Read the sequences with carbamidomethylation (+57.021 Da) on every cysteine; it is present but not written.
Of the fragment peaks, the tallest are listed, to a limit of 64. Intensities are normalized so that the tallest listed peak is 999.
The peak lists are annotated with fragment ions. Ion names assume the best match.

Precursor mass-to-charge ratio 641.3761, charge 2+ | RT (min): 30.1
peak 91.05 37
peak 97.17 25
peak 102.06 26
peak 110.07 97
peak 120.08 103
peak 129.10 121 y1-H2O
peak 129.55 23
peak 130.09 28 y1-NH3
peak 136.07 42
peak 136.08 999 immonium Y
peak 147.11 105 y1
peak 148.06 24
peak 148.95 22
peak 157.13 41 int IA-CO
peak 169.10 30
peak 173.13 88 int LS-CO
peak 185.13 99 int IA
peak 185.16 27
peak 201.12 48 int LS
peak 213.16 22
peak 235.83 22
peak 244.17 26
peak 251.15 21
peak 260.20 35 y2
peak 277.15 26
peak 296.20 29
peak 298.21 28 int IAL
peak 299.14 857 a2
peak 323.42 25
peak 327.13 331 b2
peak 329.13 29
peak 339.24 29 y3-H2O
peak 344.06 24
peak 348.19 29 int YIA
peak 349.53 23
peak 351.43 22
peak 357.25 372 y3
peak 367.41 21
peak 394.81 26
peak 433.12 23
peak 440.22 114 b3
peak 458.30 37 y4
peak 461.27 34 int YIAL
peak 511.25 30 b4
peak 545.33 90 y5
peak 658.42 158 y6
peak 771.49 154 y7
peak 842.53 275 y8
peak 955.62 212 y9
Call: YYIALLSTPLK
Confidence: secure, 99%
Mods: none
Formula: C63H100N12O16
Monoisotopic mass: 1280.7380 Da
Bond coverage: 9 of 10
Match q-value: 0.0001
Observed mass: 1280.738 Da

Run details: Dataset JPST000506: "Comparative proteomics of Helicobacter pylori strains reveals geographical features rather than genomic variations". Sample details: organism: Helicobacter pylori. Protease used: trypsin.